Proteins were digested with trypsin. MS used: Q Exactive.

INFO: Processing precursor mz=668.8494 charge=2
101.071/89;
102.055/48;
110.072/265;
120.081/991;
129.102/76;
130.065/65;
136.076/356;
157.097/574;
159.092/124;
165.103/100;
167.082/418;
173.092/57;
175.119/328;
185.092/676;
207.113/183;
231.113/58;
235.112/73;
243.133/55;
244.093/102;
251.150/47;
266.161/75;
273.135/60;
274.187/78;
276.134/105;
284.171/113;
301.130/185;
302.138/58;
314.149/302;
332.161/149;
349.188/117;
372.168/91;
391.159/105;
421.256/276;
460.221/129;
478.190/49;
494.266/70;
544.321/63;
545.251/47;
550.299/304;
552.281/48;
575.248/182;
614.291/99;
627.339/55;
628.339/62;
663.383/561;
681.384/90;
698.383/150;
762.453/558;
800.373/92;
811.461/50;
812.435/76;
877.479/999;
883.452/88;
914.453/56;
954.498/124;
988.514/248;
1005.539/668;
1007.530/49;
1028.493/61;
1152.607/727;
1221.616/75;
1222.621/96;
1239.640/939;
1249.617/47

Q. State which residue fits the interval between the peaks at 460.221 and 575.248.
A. A residue mass of 115.027, that of aspartate (D), matches the observed gap of 115.027.

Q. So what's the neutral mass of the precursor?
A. The value is 1335.684 Da, the product of (m/z − 1.00728) and 2.

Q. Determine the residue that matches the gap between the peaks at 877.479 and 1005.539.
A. A residue mass of 128.059, that of glutamine (Q), matches the observed gap of 128.060.

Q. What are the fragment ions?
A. [(175.12, "y1 +R"), (274.19, "y2 +V"), (421.26, "y3 +F"), (550.30, "y4 +E"), (663.38, "y5 +L"), (762.45, "y6 +V"), (877.48, "y7 +D"), (1005.54, "y8 +Q"), (1152.61, "y9 +F"), (1239.64, "y10 +S"), (185.09, "b2 +PS"), (332.16, "b3 +F"), (460.22, "b4 +Q"), (575.25, "b5 +D"), (988.51, "y8-NH3"), (494.27, "y8-H2O 2+"), (1222.62, "y10-NH3"), (167.08, "b2-H2O"), (314.15, "b3-H2O"), (157.10, "a2"), (243.13, "internal LE"), (244.09, "internal QD"), (276.13, "internal FQ"), (391.16, "internal FQD"), (101.07, "imm(Q)"), (102.06, "imm(E)"), (120.08, "imm(F)")]

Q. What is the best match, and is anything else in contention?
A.
1. PSFQDVLEFVR (0.99)

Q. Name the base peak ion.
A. The peak at m/z 877.479 belongs to y7, i.e. the last 7 residues (DVLEFVR), charge 1+.